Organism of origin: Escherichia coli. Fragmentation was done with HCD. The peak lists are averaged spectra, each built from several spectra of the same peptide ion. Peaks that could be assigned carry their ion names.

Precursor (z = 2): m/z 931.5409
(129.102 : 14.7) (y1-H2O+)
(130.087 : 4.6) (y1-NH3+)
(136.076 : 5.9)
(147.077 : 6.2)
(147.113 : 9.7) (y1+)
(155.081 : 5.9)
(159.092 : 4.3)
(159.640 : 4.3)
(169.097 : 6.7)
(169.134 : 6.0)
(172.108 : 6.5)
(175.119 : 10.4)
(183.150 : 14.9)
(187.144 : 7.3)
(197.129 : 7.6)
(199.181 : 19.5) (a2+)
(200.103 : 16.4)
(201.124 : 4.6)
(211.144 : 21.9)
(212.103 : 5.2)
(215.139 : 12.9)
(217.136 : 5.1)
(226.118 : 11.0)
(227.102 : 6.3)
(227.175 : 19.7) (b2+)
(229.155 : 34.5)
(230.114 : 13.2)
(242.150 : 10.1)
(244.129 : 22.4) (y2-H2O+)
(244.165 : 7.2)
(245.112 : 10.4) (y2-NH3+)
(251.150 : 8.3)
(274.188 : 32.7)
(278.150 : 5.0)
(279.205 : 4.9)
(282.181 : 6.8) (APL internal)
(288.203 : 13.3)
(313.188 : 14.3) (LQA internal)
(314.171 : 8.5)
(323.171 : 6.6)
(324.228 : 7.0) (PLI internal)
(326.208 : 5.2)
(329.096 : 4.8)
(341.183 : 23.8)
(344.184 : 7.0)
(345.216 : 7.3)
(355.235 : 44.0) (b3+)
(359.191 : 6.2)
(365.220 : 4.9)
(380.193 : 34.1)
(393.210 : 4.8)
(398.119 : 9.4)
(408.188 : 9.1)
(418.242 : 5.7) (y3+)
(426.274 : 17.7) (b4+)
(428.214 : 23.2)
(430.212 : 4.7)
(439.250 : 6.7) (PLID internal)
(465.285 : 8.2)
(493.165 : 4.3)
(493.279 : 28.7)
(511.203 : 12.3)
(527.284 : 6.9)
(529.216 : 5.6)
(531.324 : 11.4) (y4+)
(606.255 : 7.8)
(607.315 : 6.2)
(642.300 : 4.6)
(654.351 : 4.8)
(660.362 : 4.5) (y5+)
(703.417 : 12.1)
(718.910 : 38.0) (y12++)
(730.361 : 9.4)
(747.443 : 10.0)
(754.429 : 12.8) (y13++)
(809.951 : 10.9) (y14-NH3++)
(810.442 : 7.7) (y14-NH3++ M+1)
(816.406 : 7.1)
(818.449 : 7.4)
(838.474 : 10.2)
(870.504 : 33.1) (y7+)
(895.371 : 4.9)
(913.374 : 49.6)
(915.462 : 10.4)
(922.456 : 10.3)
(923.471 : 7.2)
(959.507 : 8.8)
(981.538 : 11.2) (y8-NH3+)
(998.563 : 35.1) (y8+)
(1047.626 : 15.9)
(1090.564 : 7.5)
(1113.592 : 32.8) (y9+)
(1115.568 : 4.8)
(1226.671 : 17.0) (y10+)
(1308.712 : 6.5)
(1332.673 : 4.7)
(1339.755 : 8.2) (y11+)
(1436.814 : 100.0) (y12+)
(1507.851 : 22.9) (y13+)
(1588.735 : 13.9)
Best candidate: LLQAPLIDQPLELRDK (99%)
PTMs: none; Intensity explained: 42%; Bonds covered: 12 of 15; Organism: Escherichia coli